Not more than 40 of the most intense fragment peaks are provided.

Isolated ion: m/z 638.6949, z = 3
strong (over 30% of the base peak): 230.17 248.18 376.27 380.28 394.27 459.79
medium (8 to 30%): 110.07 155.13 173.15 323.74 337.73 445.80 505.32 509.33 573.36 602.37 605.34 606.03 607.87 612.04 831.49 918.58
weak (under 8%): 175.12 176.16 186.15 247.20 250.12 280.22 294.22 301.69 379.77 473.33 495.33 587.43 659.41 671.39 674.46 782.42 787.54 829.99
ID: [TMT6plex]-K[TMT6plex]SIMVQS[Phospho]PEK[TMT6plex]
Posterior probability: 99%
Other possibilities: n/a
PTMs: a TMT 6/10/11-plex tag on the N-terminus, a TMT 6/10/11-plex tag on K1, phosphorylation on S7 and a TMT 6/10/11-plex tag on K10; Elemental formula: C73[13C]12H148N16[15N]3O25PS; Theoretical neutral mass: 1913.0666 Da; Share of listed intensity explained: 58%; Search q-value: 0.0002; From protein: Bifunctional 3'-5' exonuclease/ATP-dependent helicase WRN (WRN, Q14191); Taxon: Homo sapiens; Observed mass: 1913.063 Da; Residues the ladder does not order: none
Peak identities: whole tag (230.17), b1 2+ (294.22), y3 2+ (301.69), b2 2+ (337.73), y1 (376.27), b3 2+ (394.27), b4 2+ (459.79), y2 (505.32), b5 2+ (509.33), b6 2+ (573.36), b1 (587.43), y3 (602.37), precursor-H3PO4 3+ (606.03), b7-H3PO4 2+ (607.87), y4-H3PO4 (671.39), b2 (674.46), b3 (787.54), b4 (918.58)

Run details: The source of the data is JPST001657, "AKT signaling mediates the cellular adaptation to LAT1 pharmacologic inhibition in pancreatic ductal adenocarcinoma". The sample comes from Homo sapiens. Proteins were cut into peptides with trypsin. Note that the instrument was Q Exactive.